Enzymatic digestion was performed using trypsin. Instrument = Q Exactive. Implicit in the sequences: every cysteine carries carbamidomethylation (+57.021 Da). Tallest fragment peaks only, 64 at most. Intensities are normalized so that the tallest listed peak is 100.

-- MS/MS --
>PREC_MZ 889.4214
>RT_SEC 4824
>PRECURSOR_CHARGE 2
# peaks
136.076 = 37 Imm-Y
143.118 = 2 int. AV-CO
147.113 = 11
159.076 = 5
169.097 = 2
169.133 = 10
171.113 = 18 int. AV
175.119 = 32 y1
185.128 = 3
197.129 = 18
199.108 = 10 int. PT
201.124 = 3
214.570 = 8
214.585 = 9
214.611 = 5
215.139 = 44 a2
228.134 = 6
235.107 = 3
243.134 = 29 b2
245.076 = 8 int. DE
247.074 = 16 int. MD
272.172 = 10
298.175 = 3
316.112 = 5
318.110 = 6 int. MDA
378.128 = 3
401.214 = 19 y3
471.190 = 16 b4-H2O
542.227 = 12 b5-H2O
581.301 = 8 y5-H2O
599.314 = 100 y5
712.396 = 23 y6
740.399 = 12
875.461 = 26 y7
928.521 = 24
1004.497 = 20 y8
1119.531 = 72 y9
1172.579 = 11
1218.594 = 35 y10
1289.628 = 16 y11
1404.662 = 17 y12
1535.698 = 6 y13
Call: ELMDAVDEYIPTPER, probability 99%
Modified residues: none
Theoretical neutral mass: 1776.8240 Da
Error: +2.4 ppm
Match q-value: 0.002
Order not fixed by the main ion series: E1-L2, P11-T12, P13-E14